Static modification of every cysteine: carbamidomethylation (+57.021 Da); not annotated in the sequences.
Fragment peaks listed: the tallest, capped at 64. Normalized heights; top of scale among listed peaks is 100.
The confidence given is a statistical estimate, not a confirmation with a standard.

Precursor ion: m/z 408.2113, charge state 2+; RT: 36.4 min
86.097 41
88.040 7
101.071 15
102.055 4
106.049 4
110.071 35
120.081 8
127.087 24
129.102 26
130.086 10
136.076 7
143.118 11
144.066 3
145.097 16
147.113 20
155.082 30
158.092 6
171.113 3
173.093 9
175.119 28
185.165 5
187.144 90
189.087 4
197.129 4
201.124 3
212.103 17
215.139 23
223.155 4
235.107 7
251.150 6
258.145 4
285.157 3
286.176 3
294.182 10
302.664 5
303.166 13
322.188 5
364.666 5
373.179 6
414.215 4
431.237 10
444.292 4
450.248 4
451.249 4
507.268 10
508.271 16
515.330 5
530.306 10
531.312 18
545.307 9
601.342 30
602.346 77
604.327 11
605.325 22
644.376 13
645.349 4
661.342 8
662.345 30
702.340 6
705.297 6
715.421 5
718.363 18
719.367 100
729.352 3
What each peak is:
* 120.081 = imm F
* 127.087 = a2
* 155.082 = b2
* 158.092 = y1-NH3
* 175.119 = y1
* 212.103 = b3
* 302.664 = y6++
* 322.188 = y2
* 450.248 = y4
* 507.268 = y5
* 604.327 = y6
* 661.342 = y7
* 718.363 = y8
Interpretation: PGGPGGAFR (prob. 99%)
Modifications: none
Elemental formula: C36H54N12O10
Order taken from the database: G6-A7

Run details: The biological source of the sample is Bombyx mori. Sample details: material: whole animal; time: egg, freshly laid (white); stage: egg. The enzyme used for digestion was trypsin. These are HCD spectra acquired on Orbitrap Exploris 480.